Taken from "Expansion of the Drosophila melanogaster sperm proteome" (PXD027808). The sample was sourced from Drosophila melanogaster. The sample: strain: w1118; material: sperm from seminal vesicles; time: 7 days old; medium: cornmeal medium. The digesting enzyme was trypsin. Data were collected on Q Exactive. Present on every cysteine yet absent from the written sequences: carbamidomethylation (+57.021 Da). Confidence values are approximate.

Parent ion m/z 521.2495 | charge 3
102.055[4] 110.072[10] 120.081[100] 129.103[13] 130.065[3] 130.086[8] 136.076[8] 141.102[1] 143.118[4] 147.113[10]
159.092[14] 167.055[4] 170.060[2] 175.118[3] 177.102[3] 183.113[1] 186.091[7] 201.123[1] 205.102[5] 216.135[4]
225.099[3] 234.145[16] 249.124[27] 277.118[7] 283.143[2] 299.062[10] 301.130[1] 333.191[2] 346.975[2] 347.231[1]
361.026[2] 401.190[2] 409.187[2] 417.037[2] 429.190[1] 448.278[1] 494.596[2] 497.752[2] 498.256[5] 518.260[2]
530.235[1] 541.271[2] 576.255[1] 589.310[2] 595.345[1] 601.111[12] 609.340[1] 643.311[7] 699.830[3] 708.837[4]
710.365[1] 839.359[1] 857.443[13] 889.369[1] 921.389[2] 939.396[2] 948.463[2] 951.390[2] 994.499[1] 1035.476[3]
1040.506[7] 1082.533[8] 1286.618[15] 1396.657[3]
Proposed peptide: FEGFSHFDFTISK (50%) / FEGFSHFDFTLSK (50%)
I/L variants: identical fragment masses.
Fragment assignments for the first candidate:
Imm-E	102.055
Imm-H	110.072
Imm-F	120.081
y1-H2O+	129.103
y1-NH3+	130.086
y1+	147.113
int IS-H2O	183.113
int IS	201.123
y2-H2O+	216.135
int SH	225.099
y2+	234.145
a2+	249.124
b2+	277.118
y3+	347.231
int GFSH	429.190
y4+	448.278
y8++	497.752
y9++	541.271
y5+	595.345
y11++	643.311
y6+	710.365
y7+	857.443
y8+	994.499
y12-H2O+	1396.657